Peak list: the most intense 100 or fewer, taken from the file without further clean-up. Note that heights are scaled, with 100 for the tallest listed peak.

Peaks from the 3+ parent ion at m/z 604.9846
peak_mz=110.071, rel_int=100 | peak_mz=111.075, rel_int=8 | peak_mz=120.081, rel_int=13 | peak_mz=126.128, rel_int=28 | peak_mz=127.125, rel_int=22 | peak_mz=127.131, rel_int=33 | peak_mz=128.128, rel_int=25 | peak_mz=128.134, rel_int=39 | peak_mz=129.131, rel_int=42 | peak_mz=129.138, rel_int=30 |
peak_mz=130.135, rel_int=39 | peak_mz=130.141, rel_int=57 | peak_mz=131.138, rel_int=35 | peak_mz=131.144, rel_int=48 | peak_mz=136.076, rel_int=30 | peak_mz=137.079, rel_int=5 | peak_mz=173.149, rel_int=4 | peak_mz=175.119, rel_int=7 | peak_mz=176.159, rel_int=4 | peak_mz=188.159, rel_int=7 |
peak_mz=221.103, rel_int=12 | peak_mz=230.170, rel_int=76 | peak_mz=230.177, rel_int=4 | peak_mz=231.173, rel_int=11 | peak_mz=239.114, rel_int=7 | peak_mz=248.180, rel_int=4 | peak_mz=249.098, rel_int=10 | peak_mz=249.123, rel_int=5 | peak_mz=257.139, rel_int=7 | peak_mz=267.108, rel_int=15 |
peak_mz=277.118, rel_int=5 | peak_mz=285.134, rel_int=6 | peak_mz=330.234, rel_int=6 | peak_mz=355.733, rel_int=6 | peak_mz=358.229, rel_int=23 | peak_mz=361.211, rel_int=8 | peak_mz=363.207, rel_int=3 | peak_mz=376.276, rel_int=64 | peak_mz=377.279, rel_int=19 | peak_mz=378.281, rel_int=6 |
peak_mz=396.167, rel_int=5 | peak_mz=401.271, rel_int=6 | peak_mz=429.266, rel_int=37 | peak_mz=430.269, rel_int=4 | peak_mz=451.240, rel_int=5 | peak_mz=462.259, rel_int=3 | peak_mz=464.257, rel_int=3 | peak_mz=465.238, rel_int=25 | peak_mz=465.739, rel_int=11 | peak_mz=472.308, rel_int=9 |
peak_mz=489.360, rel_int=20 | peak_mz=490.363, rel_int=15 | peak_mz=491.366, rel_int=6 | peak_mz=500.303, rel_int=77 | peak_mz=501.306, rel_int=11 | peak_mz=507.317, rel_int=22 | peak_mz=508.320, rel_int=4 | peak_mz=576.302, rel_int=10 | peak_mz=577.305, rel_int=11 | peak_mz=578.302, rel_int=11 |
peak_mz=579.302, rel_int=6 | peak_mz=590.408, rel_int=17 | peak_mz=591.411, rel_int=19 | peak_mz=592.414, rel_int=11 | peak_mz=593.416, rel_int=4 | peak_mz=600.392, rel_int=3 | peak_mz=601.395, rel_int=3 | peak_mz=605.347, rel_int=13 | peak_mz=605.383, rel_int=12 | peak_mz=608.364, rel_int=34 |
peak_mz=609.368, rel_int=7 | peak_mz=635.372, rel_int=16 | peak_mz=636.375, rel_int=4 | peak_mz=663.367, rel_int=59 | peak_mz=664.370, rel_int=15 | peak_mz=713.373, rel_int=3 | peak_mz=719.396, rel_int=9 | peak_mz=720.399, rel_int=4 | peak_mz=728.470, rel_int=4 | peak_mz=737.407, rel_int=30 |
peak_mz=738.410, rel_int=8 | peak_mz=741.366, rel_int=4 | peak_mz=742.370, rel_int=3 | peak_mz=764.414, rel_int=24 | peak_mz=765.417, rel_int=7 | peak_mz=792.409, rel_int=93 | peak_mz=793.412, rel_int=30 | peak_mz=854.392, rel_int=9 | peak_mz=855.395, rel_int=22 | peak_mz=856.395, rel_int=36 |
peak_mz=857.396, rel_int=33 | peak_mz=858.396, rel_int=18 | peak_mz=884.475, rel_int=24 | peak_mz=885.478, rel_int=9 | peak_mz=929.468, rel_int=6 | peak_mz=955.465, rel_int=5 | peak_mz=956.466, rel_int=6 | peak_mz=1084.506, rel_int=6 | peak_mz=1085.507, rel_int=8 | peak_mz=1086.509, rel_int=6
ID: [+229.1629]-QAAYEHFETMK[+229.1629] [99%]
Modified residues: a TMT 6/10/11-plex tag on the N-terminus and a TMT 6/10/11-plex tag on K11 | Elemental formula: C76[13C]8H127N17[15N]2O23S | Monoisotopic mass: 1811.9282 Da | Explained intensity: 78% | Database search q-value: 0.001 | Neutral mass: 1811.932 Da | Peptide ends: one end was not made by the enzyme | Order not fixed by the main ion series: none
Annotation: Imm-H (110.071); Imm-H isotope (111.075); Imm-F (120.081); reporter ion (126.128); reporter ion (127.125); reporter ion (127.131); reporter ion (128.128); reporter ion (128.134); reporter ion (129.131); reporter ion (129.138); reporter ion (130.135); reporter ion (130.141); reporter ion (131.138); reporter ion (131.144); Imm-Y (136.076); Imm-Y isotope (137.079); cleaved tag (230.170); cleaved tag isotope (231.173); int(EH-CO) (239.114); int(EH-H2O) (249.098); int(FE-CO) (249.123); int(HF-CO) (257.139); int(EH) (267.108); int(FE) (277.118); int(HF) (285.134); a1 (330.234); b1 (358.229); y1 (376.276); y1 isotope (377.279); y1 2nd isotope (378.281); a2 (401.271); b2 (429.266); b2 isotope (430.269); b6 2+ (465.238); b6 2+ isotope (465.739); a3 (472.308); b3 (500.303); b3 isotope (501.306); y2 (507.317); y2 isotope (508.320); y3 (608.364); y3 isotope (609.368); a4 (635.372); a4 isotope (636.375); b4 (663.367); b4 isotope (664.370); y4-H2O (719.396); y4-H2O isotope (720.399); y4 (737.407); y4 isotope (738.410); a5 (764.414); a5 isotope (765.417); b5 (792.409); b5 isotope (793.412); y5 (884.475); y5 isotope (885.478); b6 (929.468)

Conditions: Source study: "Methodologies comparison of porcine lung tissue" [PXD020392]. Species: Sus scrofa domesticus. Lung proteins extracted by boiling in SDS/NP-40 lysis buffer, BCA and in-gel quantitation, TMT 11-plex labelling, peptide fractionation, Orbitrap LC-MS with MS2, SPS-MS3 or RTS-MS3 acquisition. Peptides were generated by digestion with trypsin. For these measurements the instrument was Orbitrap Fusion Lumos and fragmentation was done by HCD.